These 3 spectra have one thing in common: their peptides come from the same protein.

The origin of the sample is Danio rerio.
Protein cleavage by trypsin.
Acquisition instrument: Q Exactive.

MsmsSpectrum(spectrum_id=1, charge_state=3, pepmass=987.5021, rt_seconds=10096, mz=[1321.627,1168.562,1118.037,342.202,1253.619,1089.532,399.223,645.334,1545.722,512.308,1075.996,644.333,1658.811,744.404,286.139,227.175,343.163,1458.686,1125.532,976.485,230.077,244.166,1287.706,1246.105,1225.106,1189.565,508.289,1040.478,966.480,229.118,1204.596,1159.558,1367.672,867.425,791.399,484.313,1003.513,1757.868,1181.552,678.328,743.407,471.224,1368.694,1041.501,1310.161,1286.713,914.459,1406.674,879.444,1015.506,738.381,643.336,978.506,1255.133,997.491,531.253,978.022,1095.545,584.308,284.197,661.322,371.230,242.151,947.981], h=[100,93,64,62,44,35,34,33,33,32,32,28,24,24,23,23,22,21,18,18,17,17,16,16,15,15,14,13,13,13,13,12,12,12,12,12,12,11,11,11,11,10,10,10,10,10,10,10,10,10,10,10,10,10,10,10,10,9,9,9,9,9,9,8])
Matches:
#1 LLDLGITGPEGHVLSHPEEVETEAVYR | firm
Peak labels:
227.175,b2
229.118,LD internal
284.197,LGI internal
286.139,DLG internal
342.202,b3
399.223,LDLG internal
484.313,a5
508.289,y4
512.308,b5
661.322,y11^2
738.381,y6
867.425,y7
879.444,y15^2
947.981,y16^2
966.480,y8
976.485,y17^2
1089.532,y19^2
1095.545,y9
1118.037,y20^2
1159.558,y21-H2O^2
1168.562,y21^2
1225.106,y22^2
1253.619,y23^2
1310.161,y24^2
1321.627,y11
1367.672,y25^2
1458.686,y12
1545.722,y13
1658.811,y14
1757.868,y15

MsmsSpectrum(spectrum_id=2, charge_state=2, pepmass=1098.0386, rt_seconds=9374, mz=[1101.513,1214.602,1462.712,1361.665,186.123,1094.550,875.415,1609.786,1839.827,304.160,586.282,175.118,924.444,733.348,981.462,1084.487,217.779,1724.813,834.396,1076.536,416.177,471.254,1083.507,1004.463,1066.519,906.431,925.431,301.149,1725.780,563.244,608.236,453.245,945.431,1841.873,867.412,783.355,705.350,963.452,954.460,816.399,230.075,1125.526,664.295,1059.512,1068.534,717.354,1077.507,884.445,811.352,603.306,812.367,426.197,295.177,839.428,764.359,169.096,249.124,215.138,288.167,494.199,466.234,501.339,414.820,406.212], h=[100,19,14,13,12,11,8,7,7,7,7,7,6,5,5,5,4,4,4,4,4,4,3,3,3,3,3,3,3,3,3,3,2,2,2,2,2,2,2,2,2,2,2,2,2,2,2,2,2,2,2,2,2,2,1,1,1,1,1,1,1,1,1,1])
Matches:
#1 AVGKDDFTFIPEGTNGIEER | firm
Peak labels:
175.118,y1
186.123,GK internal
249.124,FT internal
301.149,GKD internal
304.160,y2
416.177,y3-NH3
453.245,b5-H2O
471.254,b5
586.282,b6
603.306,y5
705.350,a7
717.354,y6
733.348,b7
834.396,b8
875.415,y8
963.452,b9-H2O
981.462,b9
1004.463,y9
1076.536,b10-H2O
1077.507,b10-NH3
1083.507,y10-H2O
1084.487,y10-NH3
1094.550,b10
1101.513,y10
1214.602,y11
1361.665,y12
1462.712,y13
1609.786,y14
1724.813,y15
1839.827,y16

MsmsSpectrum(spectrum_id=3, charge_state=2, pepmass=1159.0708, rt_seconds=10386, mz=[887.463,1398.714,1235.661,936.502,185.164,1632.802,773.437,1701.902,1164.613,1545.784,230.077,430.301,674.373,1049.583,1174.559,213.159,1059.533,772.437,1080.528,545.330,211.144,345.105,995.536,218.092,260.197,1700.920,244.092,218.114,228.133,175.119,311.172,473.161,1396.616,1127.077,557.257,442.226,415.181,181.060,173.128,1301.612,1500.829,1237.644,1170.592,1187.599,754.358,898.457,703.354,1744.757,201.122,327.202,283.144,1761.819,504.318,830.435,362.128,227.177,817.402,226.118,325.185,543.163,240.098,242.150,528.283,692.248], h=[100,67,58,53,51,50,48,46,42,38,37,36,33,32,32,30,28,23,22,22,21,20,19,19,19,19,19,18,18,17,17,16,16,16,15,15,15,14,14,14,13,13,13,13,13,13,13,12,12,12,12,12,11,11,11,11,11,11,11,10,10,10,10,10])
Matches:
#1 IVNDDQSFYADIYVEDGIIK | firm
Peak labels:
185.164,a2
213.159,b2
227.177,II internal
230.077,ND internal
244.092,DQ internal
260.197,y2
327.202,b3
345.105,NDD internal
415.181,EDGI internal
430.301,y4
442.226,b4
473.161,NDDQ internal
545.330,y5
557.257,b5
674.373,y6
773.437,y7
936.502,y8
1049.583,y9
1164.613,y10
1235.661,y11
1398.714,y12
1545.784,y13
1632.802,y14

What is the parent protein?
Dihydropyrimidinase-related protein 4 isoform X1 (dpysl4, A0A8M9Q8F2).

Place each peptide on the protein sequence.
IVNDDQSFYADIYVEDGIIK (125-144), LLDLGITGPEGHVLSHPEEVETEAVYR (313-339), AVGKDDFTFIPEGTNGIEER (443-462).

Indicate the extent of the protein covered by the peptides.
Coverage by residue: 67 of 675 (10%).